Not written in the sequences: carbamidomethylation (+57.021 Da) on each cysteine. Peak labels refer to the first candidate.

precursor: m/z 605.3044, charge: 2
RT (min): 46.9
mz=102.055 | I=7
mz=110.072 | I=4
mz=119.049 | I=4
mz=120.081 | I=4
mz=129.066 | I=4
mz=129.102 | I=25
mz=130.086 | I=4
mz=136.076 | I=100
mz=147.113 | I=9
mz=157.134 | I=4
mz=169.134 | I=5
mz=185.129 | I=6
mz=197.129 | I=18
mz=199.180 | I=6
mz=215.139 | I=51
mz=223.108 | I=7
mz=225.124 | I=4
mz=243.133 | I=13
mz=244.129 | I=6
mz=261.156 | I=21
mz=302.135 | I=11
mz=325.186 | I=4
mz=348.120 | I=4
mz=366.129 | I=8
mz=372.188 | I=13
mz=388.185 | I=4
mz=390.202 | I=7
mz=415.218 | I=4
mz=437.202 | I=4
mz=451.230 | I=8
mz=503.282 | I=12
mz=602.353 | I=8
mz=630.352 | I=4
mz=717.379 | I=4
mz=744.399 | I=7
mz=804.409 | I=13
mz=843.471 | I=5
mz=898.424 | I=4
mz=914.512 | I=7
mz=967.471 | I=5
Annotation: y1+ +K 147.11, y2+ +N 261.16, y3+ +E 390.20, y4+ +L 503.28, y5+ +V 602.35, y6+ +D 717.38, y7+ +S 804.41, y8+ +Y 967.47, b2+ +EL 243.13, y1-H2O+ 129.10, y1-NH3+ 130.09, y2-NH3+ 244.13, y3-H2O+ 372.19, b2-H2O+ 225.12, b3-H2O+ 388.19, a1+ 102.06, a2+ 215.14, int SDV 302.14, int YSD-H2O 348.12, int YSD 366.13, int SDVL 415.22, imm Y 136.08
Peptide call: ELYSDVLENK (very strong)
Molecular formula: C53H84N12O20; Precursor error: +1.5 ppm; Explained intensity: 76%; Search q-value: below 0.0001; Stretches of unproven order: E1-L2

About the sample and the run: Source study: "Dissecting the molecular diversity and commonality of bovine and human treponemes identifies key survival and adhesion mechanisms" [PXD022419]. Recorded for this sample: material: cell pellet. Digestion: trypsin. For these measurements the instrument was Q Exactive.